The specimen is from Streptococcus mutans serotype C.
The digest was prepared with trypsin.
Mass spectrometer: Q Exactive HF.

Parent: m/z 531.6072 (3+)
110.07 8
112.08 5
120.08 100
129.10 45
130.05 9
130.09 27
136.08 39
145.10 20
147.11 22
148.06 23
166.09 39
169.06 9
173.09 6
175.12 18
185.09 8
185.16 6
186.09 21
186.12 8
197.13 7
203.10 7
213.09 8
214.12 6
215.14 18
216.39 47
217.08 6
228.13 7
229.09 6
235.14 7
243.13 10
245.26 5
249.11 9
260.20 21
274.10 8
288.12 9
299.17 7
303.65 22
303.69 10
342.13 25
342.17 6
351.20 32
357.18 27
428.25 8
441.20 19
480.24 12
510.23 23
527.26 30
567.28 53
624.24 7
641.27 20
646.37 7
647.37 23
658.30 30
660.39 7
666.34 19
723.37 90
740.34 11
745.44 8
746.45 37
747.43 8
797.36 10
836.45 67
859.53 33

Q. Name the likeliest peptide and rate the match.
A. {"ANLNNMVIGVSEGFK": "99%"}

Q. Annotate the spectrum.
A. {"147.11": "y1", "351.20": "y3", "480.24": "y4", "567.28": "y5", "666.34": "y6", "723.37": "y7", "836.45": "y8", "186.09": "b2", "299.17": "b3", "527.26": "b5", "658.30": "b6", "129.10": "y1-H2O", "130.09": "y1-NH3", "169.06": "b2-NH3", "510.23": "b5-NH3", "641.27": "b6-NH3", "740.34": "b7-NH3", "217.08": "internal-SE", "228.13": "internal-NL", "229.09": "internal-NN", "274.10": "internal-SEG", "342.17": "internal-NLN", "120.08": "imm(F)"}

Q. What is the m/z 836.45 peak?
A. The signal at m/z 836.45 corresponds to y8, namely the last 8 residues (IGVSEGFK), charge 1+.

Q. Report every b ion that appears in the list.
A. b2, b3, b5 and b6.

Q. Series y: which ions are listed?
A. y1, y3, y4, y5, y6, y7 and y8.

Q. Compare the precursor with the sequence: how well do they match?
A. m/z calculated: 531.6082. Resulting error: -1.9 ppm.